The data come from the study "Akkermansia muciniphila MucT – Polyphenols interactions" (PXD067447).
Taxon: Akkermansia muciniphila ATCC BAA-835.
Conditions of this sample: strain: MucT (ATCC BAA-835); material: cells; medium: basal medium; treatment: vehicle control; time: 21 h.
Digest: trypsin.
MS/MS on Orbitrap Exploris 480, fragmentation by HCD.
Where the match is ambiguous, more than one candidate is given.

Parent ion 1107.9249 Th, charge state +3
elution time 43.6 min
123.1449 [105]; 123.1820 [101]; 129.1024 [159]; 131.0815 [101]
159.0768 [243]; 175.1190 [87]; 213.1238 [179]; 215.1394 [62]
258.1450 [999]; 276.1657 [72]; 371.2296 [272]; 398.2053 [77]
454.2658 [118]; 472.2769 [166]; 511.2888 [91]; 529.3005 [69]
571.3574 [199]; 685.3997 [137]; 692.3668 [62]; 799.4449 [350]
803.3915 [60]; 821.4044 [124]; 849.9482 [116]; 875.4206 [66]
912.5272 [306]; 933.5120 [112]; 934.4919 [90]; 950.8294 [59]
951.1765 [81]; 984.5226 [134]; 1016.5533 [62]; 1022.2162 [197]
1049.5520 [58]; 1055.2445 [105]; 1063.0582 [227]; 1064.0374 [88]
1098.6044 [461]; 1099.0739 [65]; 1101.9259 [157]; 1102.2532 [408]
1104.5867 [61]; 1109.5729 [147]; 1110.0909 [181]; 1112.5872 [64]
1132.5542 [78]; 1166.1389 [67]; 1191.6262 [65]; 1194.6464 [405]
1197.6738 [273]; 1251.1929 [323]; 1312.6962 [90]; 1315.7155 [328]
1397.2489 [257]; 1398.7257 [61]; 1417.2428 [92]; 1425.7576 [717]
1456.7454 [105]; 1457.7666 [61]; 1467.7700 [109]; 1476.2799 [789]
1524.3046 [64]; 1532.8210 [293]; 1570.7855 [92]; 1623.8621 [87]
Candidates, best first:
- SAVLTGYELGLSRYLKNGSDVWLNNPVVTR: 99%
Mods: none | Theoretical neutral mass: 3320.7517 Da | Explained intensity: 85% | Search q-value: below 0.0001 | Protein: Alpha-glucan phosphorylase (Amuc_0235, B2UMC9) | Position in protein: 417-446 | Measured neutral mass: 3320.753 Da
Assigned peaks:
123.1449 [105] "n/a"; 123.1820 [101] "n/a"; 129.1024 [159] "n/a"; 131.0815 [101] "a2"
159.0768 [243] "b2"; 175.1190 [87] "y1"; 213.1238 [179] "n/a"; 215.1394 [62] "internal LT"
258.1450 [999] "b3"; 276.1657 [72] "y2"; 371.2296 [272] "b4"; 398.2053 [77] "n/a"
454.2658 [118] "b5-H2O"; 472.2769 [166] "b5"; 511.2888 [91] "b6-H2O"; 529.3005 [69] "b6"
571.3574 [199] "y5"; 685.3997 [137] "y6"; 692.3668 [62] "b7"; 799.4449 [350] "y7"
803.3915 [60] "b8-H2O"; 821.4044 [124] "b8"; 849.9482 [116] "y15²⁺"; 875.4206 [66] "n/a"
912.5272 [306] "y8"; 933.5120 [112] "b17²⁺"; 934.4919 [90] "b9"; 950.8294 [59] "n/a"
951.1765 [81] "n/a"; 984.5226 [134] "n/a"; 1016.5533 [62] "n/a"; 1022.2162 [197] "y27³⁺"
1049.5520 [58] "n/a"; 1055.2445 [105] "n/a"; 1063.0582 [227] "b20²⁺"; 1064.0374 [88] "n/a"
1098.6044 [461] "y9"; 1099.0739 [65] "n/a"; 1101.9259 [157] "prec-H2O³⁺"; 1102.2532 [408] "prec-NH3³⁺"
1104.5867 [61] "b11"; 1109.5729 [147] "y19²⁺"; 1110.0909 [181] "n/a"; 1112.5872 [64] "b21²⁺"
1132.5542 [78] "n/a"; 1166.1389 [67] "y20²⁺"; 1191.6262 [65] "b12"; 1194.6464 [405] "y21²⁺"
1197.6738 [273] "y10"; 1251.1929 [323] "y22²⁺"; 1312.6962 [90] "y11"; 1315.7155 [328] "y23²⁺"
1397.2489 [257] "y24²⁺"; 1398.7257 [61] "n/a"; 1417.2428 [92] "y25-NH3²⁺"; 1425.7576 [717] "y25²⁺"
1456.7454 [105] "y13"; 1457.7666 [61] "n/a"; 1467.7700 [109] "y26-NH3²⁺"; 1476.2799 [789] "y26²⁺"
1524.3046 [64] "y27-NH3²⁺"; 1532.8210 [293] "y27²⁺"; 1570.7855 [92] "y14"; 1623.8621 [87] "b15"